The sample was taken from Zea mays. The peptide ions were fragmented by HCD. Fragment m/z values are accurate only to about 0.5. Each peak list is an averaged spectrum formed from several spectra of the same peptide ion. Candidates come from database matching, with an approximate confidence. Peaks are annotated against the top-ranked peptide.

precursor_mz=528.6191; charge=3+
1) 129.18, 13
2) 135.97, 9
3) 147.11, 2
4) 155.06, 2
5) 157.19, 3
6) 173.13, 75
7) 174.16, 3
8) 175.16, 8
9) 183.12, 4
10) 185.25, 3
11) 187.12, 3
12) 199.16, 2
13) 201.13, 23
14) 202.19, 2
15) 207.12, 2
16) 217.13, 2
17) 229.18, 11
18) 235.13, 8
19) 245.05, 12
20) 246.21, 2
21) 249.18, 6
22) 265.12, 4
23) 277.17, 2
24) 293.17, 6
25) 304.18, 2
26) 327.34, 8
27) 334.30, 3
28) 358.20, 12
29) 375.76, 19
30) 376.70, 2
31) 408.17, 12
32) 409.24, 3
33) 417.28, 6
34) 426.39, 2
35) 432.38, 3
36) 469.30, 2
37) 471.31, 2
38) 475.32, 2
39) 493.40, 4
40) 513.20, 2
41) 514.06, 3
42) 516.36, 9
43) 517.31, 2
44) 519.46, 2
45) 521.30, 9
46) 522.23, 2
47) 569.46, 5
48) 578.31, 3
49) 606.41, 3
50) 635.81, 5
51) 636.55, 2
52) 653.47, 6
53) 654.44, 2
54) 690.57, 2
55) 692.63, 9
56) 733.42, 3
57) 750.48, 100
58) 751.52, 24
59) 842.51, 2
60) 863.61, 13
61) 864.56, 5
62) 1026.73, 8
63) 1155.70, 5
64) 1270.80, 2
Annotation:
immonium Y 135.97
y1-H2O 157.19
a2 173.13
y1 175.16
b2-H2O 183.12
b2 201.13
y6-H2O(3+) 245.05
y2 304.18
y5(2+) 327.34
y6(2+) 375.76
y3 417.28
y7(2+) 432.38
y8(2+) 514.06
y4 516.36
y4 isotope 517.31
y9-H2O(2+) 569.46
y9(2+) 578.31
y10(2+) 635.81
y5 653.47
y5 isotope 654.44
y11(2+) 692.63
y6 750.48
y6 isotope 751.52
y7 863.61
y7 isotope 864.56
y8 1026.73
y9 1155.70
y10 1270.80
Likeliest peptide: TVLDEYLPHVIER (very high, 99%)
Explained intensity: 72%; Cleavages seen: 11 of 12; Residues whose order the peaks leave open: T1-V2